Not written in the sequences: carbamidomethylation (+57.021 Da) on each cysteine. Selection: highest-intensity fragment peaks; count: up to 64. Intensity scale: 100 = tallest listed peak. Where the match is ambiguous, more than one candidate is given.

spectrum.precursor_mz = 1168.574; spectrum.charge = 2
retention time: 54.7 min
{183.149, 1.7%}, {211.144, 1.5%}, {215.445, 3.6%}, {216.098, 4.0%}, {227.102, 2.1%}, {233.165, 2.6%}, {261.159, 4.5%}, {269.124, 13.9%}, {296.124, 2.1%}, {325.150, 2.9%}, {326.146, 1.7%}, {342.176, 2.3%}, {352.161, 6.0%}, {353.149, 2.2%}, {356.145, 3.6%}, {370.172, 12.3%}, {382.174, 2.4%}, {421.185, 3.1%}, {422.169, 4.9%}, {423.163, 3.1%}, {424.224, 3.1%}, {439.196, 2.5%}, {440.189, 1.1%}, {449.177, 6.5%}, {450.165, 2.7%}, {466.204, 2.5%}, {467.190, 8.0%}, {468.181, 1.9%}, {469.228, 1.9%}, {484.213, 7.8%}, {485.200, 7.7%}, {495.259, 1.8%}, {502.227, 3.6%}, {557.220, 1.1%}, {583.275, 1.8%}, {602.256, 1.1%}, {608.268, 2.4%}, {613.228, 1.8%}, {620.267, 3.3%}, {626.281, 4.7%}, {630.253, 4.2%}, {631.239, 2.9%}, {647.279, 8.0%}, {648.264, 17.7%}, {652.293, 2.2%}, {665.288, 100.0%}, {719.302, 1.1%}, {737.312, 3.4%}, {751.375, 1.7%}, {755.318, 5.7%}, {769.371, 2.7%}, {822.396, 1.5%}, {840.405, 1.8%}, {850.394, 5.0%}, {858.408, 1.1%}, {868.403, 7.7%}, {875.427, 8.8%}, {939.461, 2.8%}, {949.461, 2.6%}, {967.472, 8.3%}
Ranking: {"LFYAPTSGGPEELVPIPGNTNY": 0.85, "another sequence or form": 0.15}
Elemental formula: C108H158N24O34
Calculated mass: 2335.1372 Da
Intensity explained: 59%
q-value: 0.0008
Source protein: Collagen alpha-1(XII) chain (Col12a1, Q60847)
Residues: 1878-1899
Neutral mass: 2335.133 Da
Stretches of unproven order: L1-F2, P5-V14, P15-I16, P17-T20, N21-Y22
Annotated peaks: 183.149 int. PI-CO; 211.144 int. PI; 216.098 int. NT; 227.102 int. PE; 233.165 a_2; 261.159 b_2; 269.124 int. PGN; 296.124 y_2; 356.145 int. PEE; 370.172 int. PGNT; 382.174 int. FYA; 424.224 b_3; 469.228 int. PEEL; 484.213 int. PGNTN; 495.259 b_4; 647.279 y_6-H2O; 648.264 y_6-NH3; 665.288 y_6; 875.427 y_8

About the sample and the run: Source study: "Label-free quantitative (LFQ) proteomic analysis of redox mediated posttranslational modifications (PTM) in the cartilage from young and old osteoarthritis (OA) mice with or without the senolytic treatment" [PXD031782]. The sample under study is from Mus musculus. Experimental condition: strain: C57BL/6; material: knee joint cartilage; health: osteoarthritis (anterior cruciate ligament transection). Digest: trypsin. Spectra were acquired on Q Exactive HF.